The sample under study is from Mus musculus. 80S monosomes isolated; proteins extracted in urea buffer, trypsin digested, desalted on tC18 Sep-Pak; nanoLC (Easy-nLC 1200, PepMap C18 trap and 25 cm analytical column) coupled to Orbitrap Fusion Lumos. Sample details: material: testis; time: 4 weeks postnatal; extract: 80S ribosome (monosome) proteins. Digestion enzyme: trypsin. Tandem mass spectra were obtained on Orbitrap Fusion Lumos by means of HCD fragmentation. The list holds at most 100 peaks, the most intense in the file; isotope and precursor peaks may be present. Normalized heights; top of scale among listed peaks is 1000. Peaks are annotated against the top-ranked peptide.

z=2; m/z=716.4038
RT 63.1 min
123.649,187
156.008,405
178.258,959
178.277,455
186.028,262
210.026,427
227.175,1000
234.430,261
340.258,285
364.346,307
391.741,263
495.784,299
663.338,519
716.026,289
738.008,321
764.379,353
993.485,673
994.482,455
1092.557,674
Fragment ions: 227.175: b2, 340.258: b3, 663.338: y5, 764.379: y6, 993.485: y8, 994.482: y8 iso1, 1092.557: y9
Candidate: ILIVTQTPPYMR
ID confidence: 90%
Elemental formula: C66H110N16O17S
Mass error: -1.8 ppm
Intensity explained: 47%
Bonds covered: 5 of 11
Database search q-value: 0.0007
Source protein: La-related protein 1 (Larp1, Q6ZQ58)
Position in protein: 620-631